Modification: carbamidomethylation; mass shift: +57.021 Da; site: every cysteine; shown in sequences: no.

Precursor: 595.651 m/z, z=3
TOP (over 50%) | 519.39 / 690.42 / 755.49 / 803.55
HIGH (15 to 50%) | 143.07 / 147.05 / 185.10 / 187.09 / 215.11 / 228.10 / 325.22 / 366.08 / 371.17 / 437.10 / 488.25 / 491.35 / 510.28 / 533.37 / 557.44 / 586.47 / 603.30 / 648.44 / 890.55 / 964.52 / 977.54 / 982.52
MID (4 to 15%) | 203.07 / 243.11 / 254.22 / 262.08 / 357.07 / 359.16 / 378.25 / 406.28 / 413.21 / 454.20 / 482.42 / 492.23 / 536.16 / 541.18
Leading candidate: K[+8.0142]VIGIECSSISDYAVK[+8.0142]
Match confidence: confident
Modifications: a heavy SILAC label on K1 and a heavy SILAC label on K16
Molecular formula: C65[13C]12H129N15[15N]4O26S
Intensity explained: 46%
Bonds covered: 10 of 15
Protein match: Protein arginine N-methyltransferase 1 (PRMT1, Q99873)
Species: Homo sapiens
Residues the ladder does not order: K1-G4, I10-S11, V15-K16
Fragment annotation: 254.22 y2; 325.22 y3; 406.28 b4; 488.25 y4; 491.35 a5; 519.39 b5; 603.30 y5; 648.44 b6; 690.42 y6 or y12++; 803.55 y7; 890.55 y8; 964.52 b9-H2O; 977.54 y9; 982.52 b9

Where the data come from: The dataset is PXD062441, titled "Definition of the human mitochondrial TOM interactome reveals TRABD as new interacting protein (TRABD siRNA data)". The origin of the sample is Homo sapiens. Experimental condition: strain: HEK293 Flp-In T-REx; material: whole cell lysate; medium: SILAC DMEM high glucose with 10% dialyzed FBS; time: 72 h after siRNA transfection; silac mix: TRABD siRNA versus non-targeting siRNA. Cleavage enzyme: trypsin. The spectra come from Orbitrap Ascend, and fragmentation was by HCD. MS2 resolution: low (0.5 m/z tolerance).